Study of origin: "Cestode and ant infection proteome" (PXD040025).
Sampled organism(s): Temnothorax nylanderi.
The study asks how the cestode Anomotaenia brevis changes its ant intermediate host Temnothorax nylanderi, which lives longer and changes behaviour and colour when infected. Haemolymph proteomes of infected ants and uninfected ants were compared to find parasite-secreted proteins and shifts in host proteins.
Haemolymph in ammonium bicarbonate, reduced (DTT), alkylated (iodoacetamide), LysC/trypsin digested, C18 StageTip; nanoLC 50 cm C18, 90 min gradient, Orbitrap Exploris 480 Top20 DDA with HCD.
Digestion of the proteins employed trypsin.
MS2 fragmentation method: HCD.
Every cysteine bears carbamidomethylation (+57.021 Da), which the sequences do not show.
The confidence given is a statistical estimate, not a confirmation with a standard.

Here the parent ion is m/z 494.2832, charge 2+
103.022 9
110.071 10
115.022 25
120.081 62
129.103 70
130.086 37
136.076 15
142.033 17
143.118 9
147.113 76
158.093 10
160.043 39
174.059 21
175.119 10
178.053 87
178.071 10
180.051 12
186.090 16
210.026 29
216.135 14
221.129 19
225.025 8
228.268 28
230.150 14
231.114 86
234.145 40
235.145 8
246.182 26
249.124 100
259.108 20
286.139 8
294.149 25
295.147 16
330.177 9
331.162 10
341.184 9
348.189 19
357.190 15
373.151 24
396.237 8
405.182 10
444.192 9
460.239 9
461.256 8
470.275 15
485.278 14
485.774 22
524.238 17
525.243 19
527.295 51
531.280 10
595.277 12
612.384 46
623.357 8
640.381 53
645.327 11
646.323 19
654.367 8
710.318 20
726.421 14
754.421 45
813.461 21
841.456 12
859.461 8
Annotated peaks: 147.113 y1 | 234.145 y2 | 348.189 y3 | 357.190 b3 | 470.275 b4 | 527.295 b5 | 640.381 b6 | 754.421 b7 | 841.456 b8 | 129.103 y1-H2O | 130.086 y1-NH3 | 216.135 y2-H2O | 330.177 y3-H2O | 331.162 y3-NH3 | 623.357 b6-NH3 | 612.384 a6 | 813.461 a8 | 485.278 prec-H2O(2+) | 485.774 prec-NH3(2+)
Hits: {"RAEIGINSK": "99%"}
Modified residues: none
Theoretical neutral mass: 986.5509 Da
Intensity explained: 38%
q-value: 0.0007
Order not fixed by the main ion series: R1-E3